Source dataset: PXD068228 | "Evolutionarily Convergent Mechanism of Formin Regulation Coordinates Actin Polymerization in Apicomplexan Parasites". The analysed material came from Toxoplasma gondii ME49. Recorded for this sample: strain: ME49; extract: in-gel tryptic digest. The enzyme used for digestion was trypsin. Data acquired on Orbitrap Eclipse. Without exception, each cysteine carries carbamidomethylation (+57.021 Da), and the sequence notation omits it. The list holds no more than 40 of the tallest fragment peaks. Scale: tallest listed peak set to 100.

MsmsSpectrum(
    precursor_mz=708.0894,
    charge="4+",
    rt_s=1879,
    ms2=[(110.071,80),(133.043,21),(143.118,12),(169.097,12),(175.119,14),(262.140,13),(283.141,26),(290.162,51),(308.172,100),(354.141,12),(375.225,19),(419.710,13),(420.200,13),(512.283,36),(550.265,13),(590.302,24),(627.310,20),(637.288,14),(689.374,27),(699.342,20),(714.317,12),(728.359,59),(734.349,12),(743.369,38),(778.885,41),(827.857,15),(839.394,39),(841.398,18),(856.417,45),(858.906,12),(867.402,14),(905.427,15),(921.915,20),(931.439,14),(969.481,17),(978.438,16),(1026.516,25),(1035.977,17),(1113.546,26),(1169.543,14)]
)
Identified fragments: 262.14: y2 | 375.23: y3 | 512.28: y4 | 627.31: y5 | 728.36: y6 | 856.42: y7 | 969.48: y8 | 1026.52: y9 | 1113.55: y10 | 637.29: y11^2 | 978.44: y19^2 | 714.32: y21^3 | 841.40: y25^3 | 308.17: b3 | 590.30: b6 | 689.37: b7 | 743.37: b16^2 | 778.89: b17^2 | 858.91: b18^2 | 839.39: y7-NH3 | 419.71: y7-H2O^2 | 420.20: y7-NH3^2 | 290.16: b3-H2O | 699.34: b15-NH3^2 | 734.35: b16-H2O^2 | 921.92: b20-H2O^2 | 143.12: a2 | 169.10: int PA | 283.14: int PAN | 354.14: int TDH | 110.07: imm H | 133.04: imm C(cam)
What it could be:
- GLHPANVANSGGHTTAACSGLQTDHIDK	0.99
Mods: only the fixed ones | Calculated mass: 2828.3260 Da | Error: +0.9 ppm | Bonds covered: 15 of 27 | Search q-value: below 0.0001 | Source protein: PGAP1 family protein (TGME49_205040, S8GDV6) | Protein positions: 1532-1559 | Residues the ladder does not order: G1-H3, P4-N6, A8-N9, S10-A16, D27-K28